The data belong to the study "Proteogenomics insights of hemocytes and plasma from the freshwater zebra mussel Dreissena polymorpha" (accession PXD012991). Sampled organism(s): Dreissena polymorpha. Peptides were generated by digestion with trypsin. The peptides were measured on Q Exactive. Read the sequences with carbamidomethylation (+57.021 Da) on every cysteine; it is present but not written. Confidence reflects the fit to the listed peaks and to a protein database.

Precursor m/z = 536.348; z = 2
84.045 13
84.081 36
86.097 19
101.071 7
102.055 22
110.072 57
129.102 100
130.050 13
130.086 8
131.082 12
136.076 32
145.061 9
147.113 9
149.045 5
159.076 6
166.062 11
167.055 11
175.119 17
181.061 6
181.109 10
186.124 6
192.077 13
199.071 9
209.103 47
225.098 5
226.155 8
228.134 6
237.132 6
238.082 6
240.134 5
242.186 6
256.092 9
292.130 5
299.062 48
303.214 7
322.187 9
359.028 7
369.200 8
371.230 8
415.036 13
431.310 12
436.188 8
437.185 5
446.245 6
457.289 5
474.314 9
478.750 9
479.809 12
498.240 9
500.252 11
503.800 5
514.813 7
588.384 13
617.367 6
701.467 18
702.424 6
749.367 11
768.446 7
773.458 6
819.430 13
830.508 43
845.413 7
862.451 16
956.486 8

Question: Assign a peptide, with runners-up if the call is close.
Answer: IKELAITRK
Assignment confidence: 99%

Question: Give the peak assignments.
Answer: imm E-H2O = 84.045 | imm K-NH3 = 84.081 | imm L/I = 86.097 | imm E = 102.055 | y1-H2O = 129.102 | y1-NH3 = 130.086 | y1 = 147.113 | b2 = 242.186 | y2 = 303.214 | b3 = 371.230 | y8²⁺ = 479.809 | y5 = 588.384 | y6 = 701.467 | y7 = 830.508

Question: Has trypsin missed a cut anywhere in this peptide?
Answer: 2, on the C-terminal side of K2 and R8.